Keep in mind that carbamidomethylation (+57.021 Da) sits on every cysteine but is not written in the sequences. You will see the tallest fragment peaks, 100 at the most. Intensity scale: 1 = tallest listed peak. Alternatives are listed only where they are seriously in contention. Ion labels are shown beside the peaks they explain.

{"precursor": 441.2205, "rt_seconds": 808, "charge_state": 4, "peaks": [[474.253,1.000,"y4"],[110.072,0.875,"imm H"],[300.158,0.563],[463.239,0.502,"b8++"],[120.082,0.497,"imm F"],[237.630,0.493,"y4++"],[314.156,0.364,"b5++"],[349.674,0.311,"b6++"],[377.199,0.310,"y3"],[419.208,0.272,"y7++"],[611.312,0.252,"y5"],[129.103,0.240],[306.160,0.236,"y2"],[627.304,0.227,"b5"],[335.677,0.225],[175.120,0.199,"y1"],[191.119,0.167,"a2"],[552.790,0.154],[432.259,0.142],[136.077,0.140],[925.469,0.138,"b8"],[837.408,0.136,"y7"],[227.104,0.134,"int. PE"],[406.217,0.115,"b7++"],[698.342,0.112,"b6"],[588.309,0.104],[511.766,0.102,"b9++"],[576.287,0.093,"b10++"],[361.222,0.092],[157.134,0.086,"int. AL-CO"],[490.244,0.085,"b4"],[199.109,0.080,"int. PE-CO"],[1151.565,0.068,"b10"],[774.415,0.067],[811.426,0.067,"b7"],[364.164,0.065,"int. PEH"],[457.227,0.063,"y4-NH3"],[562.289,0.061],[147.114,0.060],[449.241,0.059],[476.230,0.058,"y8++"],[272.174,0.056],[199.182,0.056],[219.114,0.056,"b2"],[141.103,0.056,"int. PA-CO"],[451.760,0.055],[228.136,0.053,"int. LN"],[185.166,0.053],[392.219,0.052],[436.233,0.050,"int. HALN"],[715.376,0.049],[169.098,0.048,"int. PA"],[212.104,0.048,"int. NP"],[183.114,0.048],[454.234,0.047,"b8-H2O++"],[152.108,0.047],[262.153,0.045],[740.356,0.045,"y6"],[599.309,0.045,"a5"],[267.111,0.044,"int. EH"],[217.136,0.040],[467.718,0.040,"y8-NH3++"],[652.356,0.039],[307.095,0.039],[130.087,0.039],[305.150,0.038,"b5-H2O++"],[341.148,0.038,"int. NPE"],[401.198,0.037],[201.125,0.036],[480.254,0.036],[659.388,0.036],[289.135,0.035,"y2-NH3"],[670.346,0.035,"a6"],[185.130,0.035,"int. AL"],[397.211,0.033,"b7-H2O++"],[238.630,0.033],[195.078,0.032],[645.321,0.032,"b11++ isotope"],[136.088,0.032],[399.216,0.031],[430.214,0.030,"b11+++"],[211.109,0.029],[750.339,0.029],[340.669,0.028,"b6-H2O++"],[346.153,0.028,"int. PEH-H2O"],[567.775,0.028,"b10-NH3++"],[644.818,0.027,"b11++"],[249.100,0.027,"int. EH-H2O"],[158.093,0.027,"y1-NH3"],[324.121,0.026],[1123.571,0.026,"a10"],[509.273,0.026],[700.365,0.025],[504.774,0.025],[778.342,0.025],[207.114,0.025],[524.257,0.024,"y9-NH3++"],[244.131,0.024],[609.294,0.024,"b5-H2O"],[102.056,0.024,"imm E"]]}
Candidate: AFRDHALNPEHPAMR
Conf.: 0.99
Calculated mass: 1760.8529 Da
Precursor error: -0.0 ppm
Backbone bonds with an ion: 12 of 14
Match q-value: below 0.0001
Residues the ladder does not order: A1-F2, R3-D4

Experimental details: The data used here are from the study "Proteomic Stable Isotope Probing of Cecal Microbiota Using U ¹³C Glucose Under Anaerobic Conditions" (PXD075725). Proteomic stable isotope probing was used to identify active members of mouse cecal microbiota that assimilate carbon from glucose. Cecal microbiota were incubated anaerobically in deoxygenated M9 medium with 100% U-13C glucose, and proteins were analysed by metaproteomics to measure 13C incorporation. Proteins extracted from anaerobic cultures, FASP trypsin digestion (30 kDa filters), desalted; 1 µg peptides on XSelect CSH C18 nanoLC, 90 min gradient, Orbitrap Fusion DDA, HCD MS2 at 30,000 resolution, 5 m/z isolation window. Conditions of this sample: organism: mouse cecal microbiota; treatment: 100% U-13C glucose labelling; medium: deoxygenated M9 medium with 0.3 g/L sodium thioglycolate; setting: anaerobic incubation. Protease for the digest: trypsin. The instrument in this experiment was Orbitrap Fusion Lumos; ions were fragmented by HCD.